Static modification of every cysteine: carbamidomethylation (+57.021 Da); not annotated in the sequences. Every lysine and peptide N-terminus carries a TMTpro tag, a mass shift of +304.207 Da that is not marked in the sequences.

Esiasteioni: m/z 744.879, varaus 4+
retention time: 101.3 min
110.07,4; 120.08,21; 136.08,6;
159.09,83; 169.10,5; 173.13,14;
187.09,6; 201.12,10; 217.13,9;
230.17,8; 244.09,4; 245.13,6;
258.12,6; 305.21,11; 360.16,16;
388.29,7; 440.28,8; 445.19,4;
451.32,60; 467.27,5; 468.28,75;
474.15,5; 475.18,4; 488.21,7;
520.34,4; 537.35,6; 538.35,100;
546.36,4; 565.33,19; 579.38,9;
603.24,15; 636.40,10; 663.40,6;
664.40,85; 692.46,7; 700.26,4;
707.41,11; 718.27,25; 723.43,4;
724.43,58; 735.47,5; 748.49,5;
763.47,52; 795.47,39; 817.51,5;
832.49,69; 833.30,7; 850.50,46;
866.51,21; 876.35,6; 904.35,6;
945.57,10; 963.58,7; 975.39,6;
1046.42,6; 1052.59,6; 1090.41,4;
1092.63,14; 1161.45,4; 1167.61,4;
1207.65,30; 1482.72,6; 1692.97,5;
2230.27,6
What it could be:
1. YPVVSIEDPFDQDDWAAWSK (confidence 99%)
Modifications: only the fixed ones
Formula: C126[13C]14H200N26[15N]4O41
Calculated monoisotopic mass: 2975.4838 Da
Explained intensity: 87%
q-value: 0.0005
Protein match: Gamma-enolase (Eno2, P07323)
Specificity: one end was not made by the enzyme
Residues whose order the peaks leave open: P9-D13
What each peak is:
mz,ion
120.08,imm. F
136.08,imm. Y
159.09,imm. W
173.13,SI-CO internal
201.12,SI internal
217.13,PF-CO internal
244.09,DQ internal
245.13,PF internal
258.12,WA internal
305.21,intact tag
360.16,DPF internal
440.28,a1
445.19,SIED internal
451.32,y1
468.28,b1
474.15,DQDD internal
475.18,DPFD internal
488.21,PFDQ internal
520.34,y2-H2O
538.35,y2
565.33,b2
603.24,PFDQD internal
636.40,a3
664.40,b3
707.41,y3-NH3
718.27,PFDQDD internal
724.43,y3
735.47,a4
763.47,b4
795.47,y4
832.49,b5-H2O
850.50,b5
866.51,y5
945.57,b6-H2O
963.58,b6
1052.59,y6
1092.63,b7
1167.61,y7
1207.65,b8

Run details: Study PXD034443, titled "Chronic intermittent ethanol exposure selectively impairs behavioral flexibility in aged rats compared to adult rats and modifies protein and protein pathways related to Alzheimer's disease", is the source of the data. Sample source (organism): Rattus norvegicus. Recorded for this sample: material: hippocampus; time: young adult (8 weeks old at start); tmt mix: ethanol gavage and water gavage rats; fraction: 24. Digestion was done with trypsin. Note that the instrument was Q Exactive HF.